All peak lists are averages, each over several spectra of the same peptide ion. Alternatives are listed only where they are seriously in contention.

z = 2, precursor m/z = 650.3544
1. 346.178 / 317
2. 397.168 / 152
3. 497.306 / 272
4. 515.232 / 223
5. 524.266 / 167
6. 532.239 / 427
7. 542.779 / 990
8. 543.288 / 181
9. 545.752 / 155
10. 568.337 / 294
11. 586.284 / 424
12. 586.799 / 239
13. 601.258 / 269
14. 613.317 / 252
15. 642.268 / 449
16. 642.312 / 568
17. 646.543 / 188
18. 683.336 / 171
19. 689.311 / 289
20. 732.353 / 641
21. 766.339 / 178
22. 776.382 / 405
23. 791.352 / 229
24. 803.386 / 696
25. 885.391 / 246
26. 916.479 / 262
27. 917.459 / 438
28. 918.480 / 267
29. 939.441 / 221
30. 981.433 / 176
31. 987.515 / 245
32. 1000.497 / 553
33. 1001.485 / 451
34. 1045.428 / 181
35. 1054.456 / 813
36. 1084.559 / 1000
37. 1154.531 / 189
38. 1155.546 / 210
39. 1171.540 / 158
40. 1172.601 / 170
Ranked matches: {"KSPALASLADGNR": "high"}
Modified residues: none | Molecular formula: C54H94N18O19 | Calculated monoisotopic mass: 1298.6943 Da | Backbone bonds with an ion: 7 of 12 | Stretches of unproven order: K1-S2, S7-L8, A9-D10, G11-R13
Peak assignments:
| m/z | ion |
|---|---|
| 346.178 | y3 |
| 532.239 | y5 |
| 732.353 | y7 |
| 803.386 | y8 |
| 916.479 | y9 |
| 987.515 | y10 |
| 1084.559 | y11 |
| 542.779 | y11 2+ |
| 497.306 | b5 |
| 568.337 | b6 |
| 543.288 | y11 2+ 13C |

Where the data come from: Origin (species): Zea mays. MS2 fragmentation method: CID.